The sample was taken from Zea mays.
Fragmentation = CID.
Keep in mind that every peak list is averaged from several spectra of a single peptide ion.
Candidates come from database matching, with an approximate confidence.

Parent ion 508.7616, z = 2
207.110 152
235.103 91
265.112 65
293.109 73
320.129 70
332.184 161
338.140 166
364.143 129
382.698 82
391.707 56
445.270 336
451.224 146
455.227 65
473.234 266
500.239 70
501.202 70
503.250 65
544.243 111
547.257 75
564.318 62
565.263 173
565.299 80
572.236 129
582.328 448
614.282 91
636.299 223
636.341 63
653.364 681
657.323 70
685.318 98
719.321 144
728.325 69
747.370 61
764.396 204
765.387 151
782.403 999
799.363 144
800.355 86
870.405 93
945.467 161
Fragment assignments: 332.184 [y3 +NAK] | 445.270 [y4 +L] | 582.328 [y5 +H] | 653.364 [y6 +A] | 782.403 [y7 +E] | 391.707 [y7^2] | 945.467 [y8 +Y] | 473.234 [y8^2] | 235.103 [b2 +AY] | 364.143 [b3 +E] | 572.236 [b5 +AH] | 685.318 [b6 +L] | 799.363 [b7 +N] | 870.405 [b8 +A] | 565.299 [y5-17] | 636.341 [y6-17] | 764.396 [y7-18] | 765.387 [y7-17] | 382.698 [y7-18^2] | 207.110 [a2] | 544.243 [a5] | 657.323 [a6] | 500.239 [parent-17^2] | 265.112 [YE-28 internal] | 293.109 [YE internal] | 320.129 [EAH-18 internal] | 338.140 [EAH internal] | 451.224 [EAHL internal] | 501.202 [YEAH internal] | 800.355 [b7 isotope]
Call: AYEAHLNAK 0.99
Modifications: none; Calculated monoisotopic mass: 1015.5087 Da; Backbone bonds with an ion: 8 of 8; Stretches of unproven order: none